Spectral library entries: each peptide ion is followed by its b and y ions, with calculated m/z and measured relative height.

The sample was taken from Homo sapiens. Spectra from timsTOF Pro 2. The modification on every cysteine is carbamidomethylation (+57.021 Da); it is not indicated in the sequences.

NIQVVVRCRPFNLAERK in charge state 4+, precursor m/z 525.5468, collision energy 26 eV
303.214, 0.460 y2
356.193, 1.000 b3
432.257, 0.533 y3
503.294, 0.421 y4
616.378, 0.382 y5
645.840, 0.506 y10^2
685.380, 0.665 b11^2
742.401, 0.671 b12^2

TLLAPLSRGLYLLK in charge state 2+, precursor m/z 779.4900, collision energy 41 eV
328.223, 1.000 b3
373.281, 0.882 y3
536.344, 0.828 y4
706.450, 0.860 y6
949.583, 0.258 y8
1159.720, 0.807 y10
1185.699, 0.323 b11
1230.757, 0.365 y11
1298.783, 0.914 b12
1343.841, 0.591 y12

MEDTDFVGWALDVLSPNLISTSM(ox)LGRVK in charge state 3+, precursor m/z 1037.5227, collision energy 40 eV
261.090, 0.249 b2
477.165, 0.528 b4
592.192, 0.634 b5
739.260, 0.553 b6
816.461, 0.528 y15^2
838.329, 0.477 b7
895.350, 0.502 b8
923.509, 0.543 y17^2
980.051, 0.513 y18^2
1015.569, 0.421 y19^2
1081.430, 0.320 b9
1108.609, 0.264 y20^2
1137.120, 1.000 y21^2
1152.467, 0.462 b10
1186.654, 0.355 y22^2
1260.188, 0.492 y23^2
1317.702, 0.320 y24^2
1380.578, 0.208 b12
1425.739, 0.442 y26^2
1592.730, 0.320 b14